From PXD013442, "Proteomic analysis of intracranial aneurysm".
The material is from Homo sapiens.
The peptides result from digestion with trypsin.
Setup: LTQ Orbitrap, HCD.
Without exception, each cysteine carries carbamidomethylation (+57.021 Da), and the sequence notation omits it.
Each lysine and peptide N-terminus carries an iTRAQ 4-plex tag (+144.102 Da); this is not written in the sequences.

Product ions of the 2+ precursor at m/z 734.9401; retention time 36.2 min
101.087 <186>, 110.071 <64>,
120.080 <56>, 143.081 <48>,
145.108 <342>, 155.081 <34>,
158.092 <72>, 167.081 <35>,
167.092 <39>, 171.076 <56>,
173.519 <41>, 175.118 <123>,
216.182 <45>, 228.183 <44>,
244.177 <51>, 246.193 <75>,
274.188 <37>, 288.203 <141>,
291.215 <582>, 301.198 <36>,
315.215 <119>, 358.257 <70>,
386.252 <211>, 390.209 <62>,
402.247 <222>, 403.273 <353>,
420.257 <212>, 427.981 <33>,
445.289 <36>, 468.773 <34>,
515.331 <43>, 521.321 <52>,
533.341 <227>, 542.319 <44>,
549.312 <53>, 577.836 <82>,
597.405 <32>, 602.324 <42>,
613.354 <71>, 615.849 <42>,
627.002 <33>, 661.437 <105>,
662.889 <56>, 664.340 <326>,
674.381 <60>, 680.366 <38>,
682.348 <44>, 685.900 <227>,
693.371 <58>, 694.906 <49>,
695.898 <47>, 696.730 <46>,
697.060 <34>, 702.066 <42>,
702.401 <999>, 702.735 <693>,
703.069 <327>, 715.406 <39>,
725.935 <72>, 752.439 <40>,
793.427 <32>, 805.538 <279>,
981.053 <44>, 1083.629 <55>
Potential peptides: {"VAAYDKLEK": "secure, 99%"}
Modified residues: only the fixed ones
Calculated mass: 1467.8662 Da
Explained intensity: 46%
Protein: Myosin-9 (MYH9, P35579)
Observed mass: 1467.866 Da
Order not shown by the fragments: none
What each peak is:
291.215  y1
420.257  y2
533.341  y3
805.538  y4
403.273  y4^2
1083.629  y6
542.319  y6^2
577.836  y7^2
613.354  y8^2
244.177  b1
315.215  b2
386.252  b3
549.312  b4
664.340  b5
468.773  b6^2
274.188  y1-17
402.247  y2-18
515.331  y3-18
216.182  a1
358.257  a3
521.321  a4
725.935  precursor-18^2
143.081  int(AA)
145.108  intact tag